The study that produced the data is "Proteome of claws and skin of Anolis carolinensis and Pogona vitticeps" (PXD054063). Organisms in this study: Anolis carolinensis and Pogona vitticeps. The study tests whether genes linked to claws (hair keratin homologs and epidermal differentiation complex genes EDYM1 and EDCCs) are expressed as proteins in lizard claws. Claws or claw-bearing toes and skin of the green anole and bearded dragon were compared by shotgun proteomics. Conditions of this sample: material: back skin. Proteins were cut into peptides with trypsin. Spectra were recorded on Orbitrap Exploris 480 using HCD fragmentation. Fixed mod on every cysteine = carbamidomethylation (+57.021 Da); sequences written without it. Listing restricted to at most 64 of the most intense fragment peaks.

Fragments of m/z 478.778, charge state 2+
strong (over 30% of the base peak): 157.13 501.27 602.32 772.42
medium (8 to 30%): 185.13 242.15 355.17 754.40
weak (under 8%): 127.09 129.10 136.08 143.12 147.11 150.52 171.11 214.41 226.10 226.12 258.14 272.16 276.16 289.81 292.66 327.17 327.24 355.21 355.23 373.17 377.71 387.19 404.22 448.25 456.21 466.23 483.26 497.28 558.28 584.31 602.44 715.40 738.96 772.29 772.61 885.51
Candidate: ALGLTPQEK
Confidence: confident
Mods: none | Chemical formula: C42H73N11O14 | Theoretical neutral mass: 955.5338 Da | Share of listed intensity explained: 88% | Backbone bonds with an ion: 8 of 8
Fragment ions: 129.10 [y1-H2O], 143.12 [LG-CO internal], 147.11 [y1], 157.13 [a2], 171.11 [LG internal], 185.13 [b2], 226.12 [PQ internal], 242.15 [b3], 258.14 [y2-H2O], 272.16 [GLT internal], 276.16 [y2], 292.66 [y5-H2O²⁺], 327.17 [TPQ internal], 327.24 [a4], 355.17 [PQE internal], 355.23 [b4], 377.71 [y7-H2O²⁺], 387.19 [y3-NH3], 404.22 [y3], 456.21 [TPQE internal], 483.26 [y4-H2O], 501.27 [y4], 584.31 [y5-H2O], 602.32 [y5], 715.40 [y6], 772.42 [y7], 885.51 [y8]